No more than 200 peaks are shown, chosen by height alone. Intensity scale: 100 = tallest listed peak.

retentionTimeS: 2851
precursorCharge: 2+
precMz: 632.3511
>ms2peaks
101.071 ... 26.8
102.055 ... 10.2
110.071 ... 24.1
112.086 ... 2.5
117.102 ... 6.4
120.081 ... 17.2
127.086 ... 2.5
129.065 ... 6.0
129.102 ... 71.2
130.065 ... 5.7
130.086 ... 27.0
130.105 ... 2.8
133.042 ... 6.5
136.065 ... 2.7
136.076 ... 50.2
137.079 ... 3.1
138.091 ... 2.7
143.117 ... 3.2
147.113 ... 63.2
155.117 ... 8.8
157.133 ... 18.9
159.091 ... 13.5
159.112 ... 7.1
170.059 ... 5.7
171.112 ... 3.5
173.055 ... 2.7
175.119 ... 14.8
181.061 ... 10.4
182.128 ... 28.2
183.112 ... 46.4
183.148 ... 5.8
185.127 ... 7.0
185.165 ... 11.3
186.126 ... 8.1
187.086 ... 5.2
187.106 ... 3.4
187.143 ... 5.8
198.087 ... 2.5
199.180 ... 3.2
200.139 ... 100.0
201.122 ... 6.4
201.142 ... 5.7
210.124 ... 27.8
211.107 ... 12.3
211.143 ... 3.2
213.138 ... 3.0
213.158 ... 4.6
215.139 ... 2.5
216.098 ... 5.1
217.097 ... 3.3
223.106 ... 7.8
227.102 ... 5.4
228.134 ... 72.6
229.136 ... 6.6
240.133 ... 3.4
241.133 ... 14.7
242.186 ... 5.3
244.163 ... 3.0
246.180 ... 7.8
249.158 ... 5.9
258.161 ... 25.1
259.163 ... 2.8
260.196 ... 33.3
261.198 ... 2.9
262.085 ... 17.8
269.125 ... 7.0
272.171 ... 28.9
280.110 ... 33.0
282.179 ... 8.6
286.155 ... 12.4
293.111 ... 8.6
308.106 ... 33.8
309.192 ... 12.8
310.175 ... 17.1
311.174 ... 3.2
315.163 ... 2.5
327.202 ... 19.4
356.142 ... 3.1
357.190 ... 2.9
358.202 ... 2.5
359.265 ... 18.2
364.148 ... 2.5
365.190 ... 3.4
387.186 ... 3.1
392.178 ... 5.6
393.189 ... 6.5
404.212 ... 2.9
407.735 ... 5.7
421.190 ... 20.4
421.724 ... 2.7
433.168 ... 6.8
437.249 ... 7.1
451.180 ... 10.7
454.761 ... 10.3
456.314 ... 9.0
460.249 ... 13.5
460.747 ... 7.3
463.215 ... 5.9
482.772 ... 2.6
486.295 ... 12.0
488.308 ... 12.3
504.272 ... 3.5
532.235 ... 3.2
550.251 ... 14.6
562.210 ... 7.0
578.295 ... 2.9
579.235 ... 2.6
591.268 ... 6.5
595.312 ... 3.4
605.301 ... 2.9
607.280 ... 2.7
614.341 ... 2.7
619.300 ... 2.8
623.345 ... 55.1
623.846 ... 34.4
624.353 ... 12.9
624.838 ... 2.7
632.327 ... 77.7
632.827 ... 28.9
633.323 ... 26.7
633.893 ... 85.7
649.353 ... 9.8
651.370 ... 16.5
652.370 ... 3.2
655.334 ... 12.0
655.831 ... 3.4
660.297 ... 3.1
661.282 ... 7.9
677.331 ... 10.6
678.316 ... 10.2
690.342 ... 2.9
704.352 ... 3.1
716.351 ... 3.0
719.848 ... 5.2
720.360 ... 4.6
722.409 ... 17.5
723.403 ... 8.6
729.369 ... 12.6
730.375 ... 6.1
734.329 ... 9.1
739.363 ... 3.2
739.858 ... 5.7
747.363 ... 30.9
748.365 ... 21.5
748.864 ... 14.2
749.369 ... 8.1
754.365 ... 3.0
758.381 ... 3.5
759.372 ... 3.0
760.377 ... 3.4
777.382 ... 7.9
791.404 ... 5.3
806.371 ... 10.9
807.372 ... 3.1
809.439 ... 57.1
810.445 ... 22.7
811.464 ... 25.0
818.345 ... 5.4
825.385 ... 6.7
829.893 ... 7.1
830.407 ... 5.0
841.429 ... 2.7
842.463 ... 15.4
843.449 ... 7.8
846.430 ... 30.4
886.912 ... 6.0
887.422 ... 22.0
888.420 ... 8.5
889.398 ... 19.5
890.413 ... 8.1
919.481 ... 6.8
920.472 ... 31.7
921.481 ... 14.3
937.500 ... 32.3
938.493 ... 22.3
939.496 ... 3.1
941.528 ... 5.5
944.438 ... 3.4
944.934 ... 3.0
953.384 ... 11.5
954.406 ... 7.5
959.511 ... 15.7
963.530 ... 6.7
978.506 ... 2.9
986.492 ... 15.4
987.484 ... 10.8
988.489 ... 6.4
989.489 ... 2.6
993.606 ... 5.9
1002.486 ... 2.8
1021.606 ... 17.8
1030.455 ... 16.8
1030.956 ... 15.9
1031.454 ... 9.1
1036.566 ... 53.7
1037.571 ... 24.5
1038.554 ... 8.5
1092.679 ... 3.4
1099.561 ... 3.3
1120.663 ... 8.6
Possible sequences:
1) QVVQSAYEVIK | 99%
Mods: none; Chemical formula: C57H94N14O18; Error: +0.5 ppm; Matched intensity: 44%; Backbone bonds with an ion: 9 of 10; Protein match: L-lactate dehydrogenase (100118743, A0A7M7G2H1); Observed mass: 1262.688 Da
Peak identities: 147.113 = y1 | 260.196 = y2 | 359.265 = y3 | 488.308 = y4 | 651.370 = y5 | 722.409 = y6 | 809.439 = y7 | 937.500 = y8 | 1036.566 = y9 | 228.134 = b2 | 327.202 = b3 | 129.102 = y1-H2O | 130.086 = y1-NH3 | 242.186 = y2-H2O | 919.481 = y8-H2O | 920.472 = y8-NH3 | 460.249 = y8-H2O 2+ | 210.124 = b2-H2O | 211.107 = b2-NH3 | 309.192 = b3-H2O | 310.175 = b3-NH3 | 437.249 = b4-H2O | 758.381 = b7-H2O | 759.372 = b7-NH3 | 887.422 = b8-H2O | 986.492 = b9-H2O | 101.071 = a1 | 200.139 = a2 | 623.345 = parent-H2O 2+ | 185.165 = int. VI-CO | 198.087 = int. QS-H2O | 213.158 = int. VI | 216.098 = int. QS | 293.111 = int. YE | 364.148 = int. AYE | 392.178 = int. YEV | 451.180 = int. SAYE | 463.215 = int. AYEV | 102.055 = immonium E | 136.076 = immonium Y | 130.105 = y1-H2O isotope | 137.079 = immonium Y isotope | 201.142 = a2 isotope | 229.136 = b2 isotope | 261.198 = y2 isotope | 460.747 = y8-H2O 2+ isotope | 623.846 = parent-H2O 2+ isotope | 624.353 = parent-H2O 2+ 2nd isotope | 652.370 = y5 isotope | 810.445 = y7 isotope | 888.420 = b8-H2O isotope | 921.481 = y8-NH3 isotope | 1037.571 = y9 isotope

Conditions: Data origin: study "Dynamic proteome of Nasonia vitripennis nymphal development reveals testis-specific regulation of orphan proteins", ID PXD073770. Organism of origin: Nasonia vitripennis. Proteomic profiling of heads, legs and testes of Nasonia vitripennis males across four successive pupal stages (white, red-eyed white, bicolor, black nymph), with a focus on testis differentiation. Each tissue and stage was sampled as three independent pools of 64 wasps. Cleavage enzyme: trypsin. Instrument of acquisition: Q Exactive HF.